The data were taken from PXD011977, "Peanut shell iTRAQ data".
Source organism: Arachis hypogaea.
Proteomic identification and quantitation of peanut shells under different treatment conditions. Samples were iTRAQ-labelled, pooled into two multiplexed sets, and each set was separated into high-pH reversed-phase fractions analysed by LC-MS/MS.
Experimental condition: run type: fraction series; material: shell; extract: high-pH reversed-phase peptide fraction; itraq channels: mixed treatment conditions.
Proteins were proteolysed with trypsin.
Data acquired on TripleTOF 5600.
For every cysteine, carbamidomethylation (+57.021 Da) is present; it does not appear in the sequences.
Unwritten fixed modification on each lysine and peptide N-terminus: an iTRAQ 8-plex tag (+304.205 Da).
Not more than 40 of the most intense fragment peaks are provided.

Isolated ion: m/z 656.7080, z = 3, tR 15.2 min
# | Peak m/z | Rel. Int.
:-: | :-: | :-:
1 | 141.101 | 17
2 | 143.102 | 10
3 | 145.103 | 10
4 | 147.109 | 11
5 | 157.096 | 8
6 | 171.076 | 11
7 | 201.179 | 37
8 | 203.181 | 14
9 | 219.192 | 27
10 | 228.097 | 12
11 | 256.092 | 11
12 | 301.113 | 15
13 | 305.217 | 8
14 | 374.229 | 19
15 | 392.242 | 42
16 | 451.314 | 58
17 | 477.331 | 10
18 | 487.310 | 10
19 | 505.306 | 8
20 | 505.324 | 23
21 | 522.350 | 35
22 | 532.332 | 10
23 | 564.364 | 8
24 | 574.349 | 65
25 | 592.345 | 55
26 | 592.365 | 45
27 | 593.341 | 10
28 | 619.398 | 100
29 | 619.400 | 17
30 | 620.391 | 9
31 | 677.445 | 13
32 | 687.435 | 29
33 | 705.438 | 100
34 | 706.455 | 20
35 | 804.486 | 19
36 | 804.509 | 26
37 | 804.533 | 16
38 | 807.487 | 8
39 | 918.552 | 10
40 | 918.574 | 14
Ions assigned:
int VG 157.096
int GGAD 301.113
b1 392.242
y1 451.314
a2 477.331
b2-H2O 487.310
b2 505.324
y2 522.350
a3 564.364
b3-H2O 574.349
b3 592.365
y3 619.400
a4 677.445
b4-H2O 687.435
b4 705.438
b5 804.509
y5 807.487
b7 918.552
ID: SISIVGGADGTSPAK [0.99]
Chemical formula: C71[13C]14H146N22[15N]2O28 | Monoisotopic mass: 1967.1149 Da | Share of listed intensity explained: 54% | Bond coverage: 10 of 14 | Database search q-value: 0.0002 | Order not fixed by the main ion series: A8-G10, T11-S12